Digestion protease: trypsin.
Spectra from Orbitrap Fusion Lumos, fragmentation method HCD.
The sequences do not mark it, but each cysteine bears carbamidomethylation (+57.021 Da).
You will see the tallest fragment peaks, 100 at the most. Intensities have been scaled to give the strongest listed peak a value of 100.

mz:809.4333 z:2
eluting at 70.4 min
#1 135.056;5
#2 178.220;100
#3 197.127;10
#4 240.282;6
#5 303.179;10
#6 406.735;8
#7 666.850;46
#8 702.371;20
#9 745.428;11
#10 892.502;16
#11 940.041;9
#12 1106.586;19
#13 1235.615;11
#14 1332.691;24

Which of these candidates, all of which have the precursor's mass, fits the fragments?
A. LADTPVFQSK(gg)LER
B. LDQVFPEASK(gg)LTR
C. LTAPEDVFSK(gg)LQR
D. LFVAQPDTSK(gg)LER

The answer is C. Matching b and y ions: 0 for A, 0 for B, 8 for C and 0 for D.

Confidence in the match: 99%
Ion assignments:
mz,ion
666.850,y10(2+)
1332.691,y10
702.371,y11(2+)
1106.586,y8
892.502,y6
1235.615,y9
745.428,y5
303.179,y2
197.127,b2-H2O